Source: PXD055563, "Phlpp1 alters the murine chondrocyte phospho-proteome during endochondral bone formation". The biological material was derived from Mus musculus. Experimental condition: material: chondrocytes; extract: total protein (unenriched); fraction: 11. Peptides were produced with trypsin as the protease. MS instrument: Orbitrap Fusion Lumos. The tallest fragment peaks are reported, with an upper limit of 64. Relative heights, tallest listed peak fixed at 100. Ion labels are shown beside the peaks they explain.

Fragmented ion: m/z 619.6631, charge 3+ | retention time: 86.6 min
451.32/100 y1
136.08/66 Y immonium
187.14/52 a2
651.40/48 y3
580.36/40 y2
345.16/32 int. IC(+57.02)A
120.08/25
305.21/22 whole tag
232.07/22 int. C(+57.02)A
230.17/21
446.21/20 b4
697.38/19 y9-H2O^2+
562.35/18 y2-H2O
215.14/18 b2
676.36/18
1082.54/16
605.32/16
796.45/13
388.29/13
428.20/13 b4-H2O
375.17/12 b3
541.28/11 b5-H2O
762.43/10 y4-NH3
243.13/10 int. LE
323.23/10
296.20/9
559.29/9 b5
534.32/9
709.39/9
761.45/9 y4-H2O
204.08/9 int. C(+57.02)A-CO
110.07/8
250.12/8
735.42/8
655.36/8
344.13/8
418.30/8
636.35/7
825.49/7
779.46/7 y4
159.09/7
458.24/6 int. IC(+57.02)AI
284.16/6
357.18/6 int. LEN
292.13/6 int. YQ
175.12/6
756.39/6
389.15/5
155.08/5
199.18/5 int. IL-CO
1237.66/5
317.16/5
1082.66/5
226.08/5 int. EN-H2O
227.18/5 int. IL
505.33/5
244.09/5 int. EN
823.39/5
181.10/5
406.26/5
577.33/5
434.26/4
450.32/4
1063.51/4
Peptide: TIC(+57.02)AILENYQAEK(+304.21) [almost certain]
Elemental formula: C75[13C]7H134N18[15N]2O26S; Precursor mass error: +0.0 ppm; Share of listed intensity explained: 66%; Backbone bonds with an ion: 8 of 12; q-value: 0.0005; Taxon: Mus musculus; Observed mass: 1855.967 Da; Order not fixed by the main ion series: T1-I2, L6-Y9